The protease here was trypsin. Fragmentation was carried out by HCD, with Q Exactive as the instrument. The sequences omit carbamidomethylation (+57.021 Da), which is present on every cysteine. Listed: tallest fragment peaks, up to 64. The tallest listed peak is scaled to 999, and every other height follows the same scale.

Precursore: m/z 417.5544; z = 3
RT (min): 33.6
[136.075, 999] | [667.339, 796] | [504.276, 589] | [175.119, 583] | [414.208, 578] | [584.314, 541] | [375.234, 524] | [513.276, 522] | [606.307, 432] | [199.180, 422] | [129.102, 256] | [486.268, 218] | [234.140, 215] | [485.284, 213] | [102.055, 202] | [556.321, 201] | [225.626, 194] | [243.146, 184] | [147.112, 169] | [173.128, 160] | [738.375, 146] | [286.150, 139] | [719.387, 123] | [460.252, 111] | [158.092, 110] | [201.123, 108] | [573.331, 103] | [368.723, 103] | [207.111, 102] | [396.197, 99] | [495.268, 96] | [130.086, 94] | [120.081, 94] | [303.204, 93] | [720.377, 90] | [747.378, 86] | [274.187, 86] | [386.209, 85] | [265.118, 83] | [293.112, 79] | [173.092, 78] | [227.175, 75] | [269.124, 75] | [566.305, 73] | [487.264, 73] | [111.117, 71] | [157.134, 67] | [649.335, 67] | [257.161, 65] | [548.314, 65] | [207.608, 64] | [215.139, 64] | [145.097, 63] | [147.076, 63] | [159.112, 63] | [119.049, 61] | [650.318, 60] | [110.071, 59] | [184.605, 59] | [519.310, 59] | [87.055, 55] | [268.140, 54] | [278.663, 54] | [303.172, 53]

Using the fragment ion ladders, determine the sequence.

Neutral precursor mass: 1249.641 Da, from m/z 417.5544 at charge 3+.

The y series is read from the C-terminus and starts from water plus a proton (19.018):
y1 175.119: +156.101 = R
y2 274.187: +99.068 = V
y3 375.234: +101.047 = T
y4 504.276: +129.042 = E
y5 667.339: +163.063 = Y
y6 738.375: +71.036 = A
Gap from the last y ion to MH+: 512.27 = a gap (residues unknown)

Reading the b ions from the N-terminus, with a proton (1.007) as the start:
b2 286.150: +285.143 = tentatively E + R, or V + W, order unknown
b3 414.208: +128.058 = Q
b4 513.276: +99.068 = V
b5 584.314: +71.038 = A
b6 747.378: +163.064 = Y

The steps fix <285.143>QVAYETVR, where a mass stands for residues that they leave open.

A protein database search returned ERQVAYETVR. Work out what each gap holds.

285.143 = ER (calculated 285.144)
The whole peptide comes to 1249.641 Da, against 1249.641 measured.

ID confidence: 0.99
Matched peaks: a1 at 102.06 | Imm-Y at 136.08 | y1-NH3 at 158.09 | TV-CO internal at 173.13 | y1 at 175.12 | TV internal at 201.12 | b3(2+) at 207.61 | y2-NH3 at 257.16 | YE-CO internal at 265.12 | b2-H2O at 268.14 | b2-NH3 at 269.12 | y2 at 274.19 | b2 at 286.15 | YE internal at 293.11 | y3 at 375.23 | b3-H2O at 396.20 | b3 at 414.21 | a4 at 485.28 | y4-H2O at 486.27 | b4-H2O at 495.27 | y4 at 504.28 | b4 at 513.28 | a5 at 556.32 | b5-H2O at 566.31 | b5 at 584.31 | y5-H2O at 649.34 | y5-NH3 at 650.32 | y5 at 667.34 | a6 at 719.39 | y6 at 738.38 | b6 at 747.38